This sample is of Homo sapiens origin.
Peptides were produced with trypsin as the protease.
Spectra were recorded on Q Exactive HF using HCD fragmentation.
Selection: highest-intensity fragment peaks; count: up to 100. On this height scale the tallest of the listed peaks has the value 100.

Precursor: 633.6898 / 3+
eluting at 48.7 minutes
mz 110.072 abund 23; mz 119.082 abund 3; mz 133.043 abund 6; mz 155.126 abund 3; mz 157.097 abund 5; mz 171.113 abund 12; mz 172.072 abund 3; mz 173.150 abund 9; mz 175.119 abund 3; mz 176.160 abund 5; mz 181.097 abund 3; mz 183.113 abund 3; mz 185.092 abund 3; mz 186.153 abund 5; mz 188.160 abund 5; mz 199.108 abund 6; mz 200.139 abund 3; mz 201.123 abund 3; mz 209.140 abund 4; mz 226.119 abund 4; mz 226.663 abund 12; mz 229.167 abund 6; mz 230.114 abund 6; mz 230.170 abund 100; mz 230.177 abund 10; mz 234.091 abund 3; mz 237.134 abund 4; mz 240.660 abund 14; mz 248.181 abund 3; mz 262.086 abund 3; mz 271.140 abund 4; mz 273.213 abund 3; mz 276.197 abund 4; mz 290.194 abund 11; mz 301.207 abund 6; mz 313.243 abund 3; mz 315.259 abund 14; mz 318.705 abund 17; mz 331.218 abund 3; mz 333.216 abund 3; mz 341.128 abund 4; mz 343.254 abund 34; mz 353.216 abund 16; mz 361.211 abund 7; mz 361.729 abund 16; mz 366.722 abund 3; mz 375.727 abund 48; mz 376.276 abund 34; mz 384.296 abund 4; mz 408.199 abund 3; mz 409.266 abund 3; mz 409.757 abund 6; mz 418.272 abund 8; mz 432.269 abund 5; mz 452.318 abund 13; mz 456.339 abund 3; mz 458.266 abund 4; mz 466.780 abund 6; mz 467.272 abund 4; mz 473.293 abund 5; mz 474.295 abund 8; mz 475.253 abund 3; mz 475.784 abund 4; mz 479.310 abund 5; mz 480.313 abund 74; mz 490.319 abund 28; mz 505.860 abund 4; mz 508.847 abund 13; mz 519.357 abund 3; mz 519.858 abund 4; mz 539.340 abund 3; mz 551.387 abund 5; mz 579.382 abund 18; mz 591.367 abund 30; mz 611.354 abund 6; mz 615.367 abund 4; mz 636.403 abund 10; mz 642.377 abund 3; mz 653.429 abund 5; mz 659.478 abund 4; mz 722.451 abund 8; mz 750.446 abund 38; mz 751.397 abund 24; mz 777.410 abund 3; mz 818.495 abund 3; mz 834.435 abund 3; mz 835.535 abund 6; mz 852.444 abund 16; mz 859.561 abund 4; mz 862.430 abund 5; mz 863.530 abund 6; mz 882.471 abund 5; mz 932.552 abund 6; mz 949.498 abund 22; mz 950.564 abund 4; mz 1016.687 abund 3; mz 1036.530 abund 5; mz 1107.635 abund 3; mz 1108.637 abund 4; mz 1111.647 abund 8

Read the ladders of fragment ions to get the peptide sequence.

The precursor ion at m/z 633.6898 carries charge 3+, so its neutral mass is 1898.048 Da.

y fragments, read from the C-terminus, starting with one water and one proton (19.018):
y1 376.276: +357.258 = K(+229.16)
y2 490.319: +114.043 = N
y3 591.367: +101.048 = T
y4 751.397: +160.030 = C(+57.02)
y5 852.444: +101.047 = T
y6 949.498: +97.054 = P
y7 1036.530: +87.032 = S
MH+ - last y ion: 862.52 = unidentified residues

With a proton (1.007) as the starting point, the b ladder from the N-terminus reads:
b1 343.254: +342.247 = L/I with the terminal +229.16
b2 480.313: +137.059 = H
b3 579.382: +99.069 = V
b4 636.403: +57.021 = G
b5 750.446: +114.043 = N
b6 863.530: +113.084 = L/I
b7 950.564: +87.034 = S

(+229.16)-LHVGNISPTC(+57.02)TNK(+229.16) matches; calculated mass 1898.045 Da. The ladders do not distinguish L from I.

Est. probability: 0.99
Labelled peaks: 110.072 (immonium H), 133.043 (immonium C(cam)), 157.097 (internal VG), 171.113 (internal PT-CO), 172.072 (internal GN), 181.097 (internal PT-H2O), 183.113 (internal IS-H2O), 185.092 (internal SP), 199.108 (internal PT), 201.123 (internal IS), 209.140 (internal HV-CO), 230.170 (cleaved tag), 234.091 (internal TC(+57.02)-CO), 237.134 (internal HV), 240.660 (b2++), 262.086 (internal TC(+57.02)), 271.140 (internal VGN), 290.194 (b3++), 315.259 (a1), 318.705 (b4++), 343.254 (b1), 366.722 (b5-H2O++), 375.727 (b5++), 376.276 (y1), 408.199 (internal HVGN), 432.269 (b6++), 452.318 (a2), 466.780 (b7-H2O++), 467.272 (b7-NH3++), 473.293 (y2-NH3), 475.253 (y6++), 475.784 (b7++), 480.313 (b2), 490.319 (y2), 551.387 (a3), 579.382 (b3), 591.367 (y3), 636.403 (b4), 722.451 (a5), 750.446 (b5), 751.397 (y4), 834.435 (y5-H2O), 835.535 (a6), 852.444 (y5), 863.530 (b6), 932.552 (b7-H2O), 949.498 (y6), 950.564 (b7), 1036.530 (y7)